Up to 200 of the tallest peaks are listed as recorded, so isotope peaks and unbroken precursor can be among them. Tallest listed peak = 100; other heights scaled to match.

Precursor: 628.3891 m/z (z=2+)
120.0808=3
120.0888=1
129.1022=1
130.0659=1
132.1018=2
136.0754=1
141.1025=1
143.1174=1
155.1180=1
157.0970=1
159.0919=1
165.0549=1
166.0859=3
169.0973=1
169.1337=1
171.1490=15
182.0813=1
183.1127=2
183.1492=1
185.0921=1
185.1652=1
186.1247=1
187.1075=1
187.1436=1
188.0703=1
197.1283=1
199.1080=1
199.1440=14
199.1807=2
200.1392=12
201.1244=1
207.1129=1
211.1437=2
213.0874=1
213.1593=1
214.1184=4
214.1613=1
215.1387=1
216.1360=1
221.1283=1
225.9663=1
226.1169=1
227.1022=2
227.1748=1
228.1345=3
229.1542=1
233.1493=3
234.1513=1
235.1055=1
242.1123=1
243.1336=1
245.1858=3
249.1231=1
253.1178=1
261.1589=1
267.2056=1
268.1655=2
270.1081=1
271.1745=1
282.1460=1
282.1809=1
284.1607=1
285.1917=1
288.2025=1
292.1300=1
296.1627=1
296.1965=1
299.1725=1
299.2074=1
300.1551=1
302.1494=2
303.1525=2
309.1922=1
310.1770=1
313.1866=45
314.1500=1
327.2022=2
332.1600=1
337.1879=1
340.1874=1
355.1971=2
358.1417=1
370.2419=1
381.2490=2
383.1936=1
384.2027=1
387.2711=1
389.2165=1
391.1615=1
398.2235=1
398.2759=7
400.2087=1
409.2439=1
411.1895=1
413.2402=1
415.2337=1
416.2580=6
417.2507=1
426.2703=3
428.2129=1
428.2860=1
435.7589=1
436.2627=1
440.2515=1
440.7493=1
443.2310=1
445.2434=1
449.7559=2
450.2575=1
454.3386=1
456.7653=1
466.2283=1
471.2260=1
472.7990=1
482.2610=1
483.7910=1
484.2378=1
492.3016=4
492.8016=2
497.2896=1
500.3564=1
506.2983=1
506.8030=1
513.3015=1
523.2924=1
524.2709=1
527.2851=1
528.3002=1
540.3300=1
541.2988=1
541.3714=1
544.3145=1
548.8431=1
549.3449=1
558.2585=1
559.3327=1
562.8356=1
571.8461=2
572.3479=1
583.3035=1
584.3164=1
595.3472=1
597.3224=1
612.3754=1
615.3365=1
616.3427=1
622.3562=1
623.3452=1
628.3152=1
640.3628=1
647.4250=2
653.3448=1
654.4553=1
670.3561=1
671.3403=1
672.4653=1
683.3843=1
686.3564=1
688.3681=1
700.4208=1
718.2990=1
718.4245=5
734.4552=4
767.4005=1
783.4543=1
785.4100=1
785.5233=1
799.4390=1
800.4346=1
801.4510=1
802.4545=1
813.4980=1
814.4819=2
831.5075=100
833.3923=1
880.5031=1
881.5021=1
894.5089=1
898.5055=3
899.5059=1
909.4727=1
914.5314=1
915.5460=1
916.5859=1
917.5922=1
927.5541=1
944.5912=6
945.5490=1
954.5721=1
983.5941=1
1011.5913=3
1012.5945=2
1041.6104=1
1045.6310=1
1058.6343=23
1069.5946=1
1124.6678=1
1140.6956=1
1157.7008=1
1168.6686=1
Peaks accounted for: y(1) (132.1018), y(2) (245.1858), y(6) (672.4653), y(8) (916.5859), y(9) (1045.6310), y(10)²⁺ (571.8461), b(2) (211.1437), b(3) (340.1874), b(4) (471.2260), b(5) (584.3164), b(6) (671.3403), b(7) (799.4390), b(8) (898.5055), b(8)²⁺ (449.7559), b(9) (1011.5913), b(9)²⁺ (506.2983), b(10) (1124.6678), b(10)²⁺ (562.8356), y(2)-H2O (227.1748), y(6)-H2O (654.4553), b(8)-H2O (880.5031), b(8)-H2O²⁺ (440.7493), b(9)-H2O²⁺ (497.2896), a(2) (183.1492), a(4) (443.2310), a(9) (983.5941), b(8)²⁺ 13C (450.2575), b(9)²⁺ 13C (506.8030), y(10)²⁺ 13C (572.3479), b(8)-H2O 13C (881.5021), b(8) 13C (899.5059), y(8) 13C (917.5922), b(9) 13C (1012.5945)
Putative IDs:
1. LPEMLSKVIIL 90%
Formula: C59H106N12O15S
Precursor error: +1.2 ppm
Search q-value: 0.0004
Source protein: Eukaryotic translation initiation factor 4 gamma 2 (EIF4G2, P78344)
Organism: Homo sapiens
Stretches of unproven order: none

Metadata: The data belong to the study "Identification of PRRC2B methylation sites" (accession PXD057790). The analysed material came from Homo sapiens. The study asks whether arginines in the RG-rich regions of the human RNA-binding protein PRRC2B are methylated. HA-tagged PRRC2B was immunoprecipitated from transfected HEK 293T cells, digested with chymotrypsin and analysed by LC-MS/MS to map methylated arginines. Sample conditions: strain: HEK 293T; extract: chymotrypsin digest. The protein sample was treated with chymotrypsin for digestion. MS2 spectra: HCD, acquired on Q Exactive.